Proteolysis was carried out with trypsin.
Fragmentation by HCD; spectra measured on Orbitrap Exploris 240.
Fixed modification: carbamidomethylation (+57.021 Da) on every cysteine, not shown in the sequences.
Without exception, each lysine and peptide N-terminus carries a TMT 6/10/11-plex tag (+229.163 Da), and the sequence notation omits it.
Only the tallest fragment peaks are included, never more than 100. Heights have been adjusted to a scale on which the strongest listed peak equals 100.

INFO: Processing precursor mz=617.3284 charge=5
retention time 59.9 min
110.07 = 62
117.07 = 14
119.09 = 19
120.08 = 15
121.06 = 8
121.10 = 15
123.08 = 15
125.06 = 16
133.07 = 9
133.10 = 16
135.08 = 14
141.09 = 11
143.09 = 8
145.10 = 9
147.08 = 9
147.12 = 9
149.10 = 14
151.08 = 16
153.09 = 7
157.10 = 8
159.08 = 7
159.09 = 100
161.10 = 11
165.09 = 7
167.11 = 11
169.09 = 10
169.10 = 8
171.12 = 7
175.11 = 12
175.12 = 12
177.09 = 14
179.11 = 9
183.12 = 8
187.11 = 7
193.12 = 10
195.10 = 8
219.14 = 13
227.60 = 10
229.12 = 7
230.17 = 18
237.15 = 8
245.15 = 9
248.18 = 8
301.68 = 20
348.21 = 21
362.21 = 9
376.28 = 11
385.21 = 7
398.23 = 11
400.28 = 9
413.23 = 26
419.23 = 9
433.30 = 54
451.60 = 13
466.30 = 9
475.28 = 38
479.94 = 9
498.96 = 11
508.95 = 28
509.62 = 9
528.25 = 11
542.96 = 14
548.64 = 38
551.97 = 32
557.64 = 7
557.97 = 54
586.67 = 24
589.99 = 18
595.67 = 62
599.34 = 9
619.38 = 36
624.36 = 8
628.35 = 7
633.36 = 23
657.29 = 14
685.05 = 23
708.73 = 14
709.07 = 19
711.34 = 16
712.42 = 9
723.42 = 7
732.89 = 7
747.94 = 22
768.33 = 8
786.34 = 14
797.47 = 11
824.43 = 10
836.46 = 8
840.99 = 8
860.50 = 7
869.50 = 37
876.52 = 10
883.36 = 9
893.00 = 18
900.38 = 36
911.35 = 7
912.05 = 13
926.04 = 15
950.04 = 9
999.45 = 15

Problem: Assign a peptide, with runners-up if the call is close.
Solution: GIWHNNEKSFLIWVNEEDHTR
Match confidence: 0.99

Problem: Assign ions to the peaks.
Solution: 110.07 = immonium H, 120.08 = immonium F, 159.09 = immonium W, 175.12 = y1+, 230.17 = cleaved tag, 362.21 = b4++, 400.28 = b2+, 413.23 = y3+, 419.23 = b5++, 479.94 = b8+++, 508.95 = b9+++, 528.25 = y4+, 557.97 = b10+++, 595.67 = b11+++, 633.36 = b12+++, 657.29 = y5+, 723.42 = b4+, 768.33 = y6-H2O+, 786.34 = y6+, 836.46 = b10++, 883.36 = y7-NH3+, 893.00 = b11++, 900.38 = y7+, 999.45 = y8+